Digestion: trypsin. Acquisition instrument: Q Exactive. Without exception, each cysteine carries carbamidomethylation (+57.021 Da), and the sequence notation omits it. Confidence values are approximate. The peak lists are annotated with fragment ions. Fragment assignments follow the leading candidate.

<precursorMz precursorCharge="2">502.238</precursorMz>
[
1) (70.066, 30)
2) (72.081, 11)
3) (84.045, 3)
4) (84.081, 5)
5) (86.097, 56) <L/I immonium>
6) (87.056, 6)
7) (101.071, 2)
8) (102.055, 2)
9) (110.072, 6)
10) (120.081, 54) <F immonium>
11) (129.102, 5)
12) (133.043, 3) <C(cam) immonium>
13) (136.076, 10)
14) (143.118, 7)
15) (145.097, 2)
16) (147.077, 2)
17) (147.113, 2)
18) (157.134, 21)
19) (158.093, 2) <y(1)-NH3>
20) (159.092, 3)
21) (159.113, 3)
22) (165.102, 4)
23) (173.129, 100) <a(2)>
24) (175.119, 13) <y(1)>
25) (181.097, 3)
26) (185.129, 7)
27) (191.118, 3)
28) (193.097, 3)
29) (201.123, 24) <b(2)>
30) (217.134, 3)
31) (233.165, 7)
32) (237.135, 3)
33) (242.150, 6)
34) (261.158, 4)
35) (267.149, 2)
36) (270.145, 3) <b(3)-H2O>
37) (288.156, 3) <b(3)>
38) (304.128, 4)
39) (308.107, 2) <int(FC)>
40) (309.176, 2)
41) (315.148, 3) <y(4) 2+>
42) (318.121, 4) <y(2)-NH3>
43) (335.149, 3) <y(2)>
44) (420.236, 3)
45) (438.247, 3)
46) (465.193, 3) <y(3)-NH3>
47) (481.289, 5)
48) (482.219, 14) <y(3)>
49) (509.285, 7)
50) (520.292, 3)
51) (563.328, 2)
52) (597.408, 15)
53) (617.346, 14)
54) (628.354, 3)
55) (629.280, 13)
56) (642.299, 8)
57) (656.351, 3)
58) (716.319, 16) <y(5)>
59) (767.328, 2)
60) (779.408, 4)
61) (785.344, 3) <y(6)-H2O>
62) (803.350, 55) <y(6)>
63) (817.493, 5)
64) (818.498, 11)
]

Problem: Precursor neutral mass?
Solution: (m/z − 1.00728) × 2 = 1002.461 Da.

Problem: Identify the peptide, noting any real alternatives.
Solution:
1. SLSSFFCR (firm, 99%)

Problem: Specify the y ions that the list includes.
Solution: y1, y2, y3, y4, y5 and y6.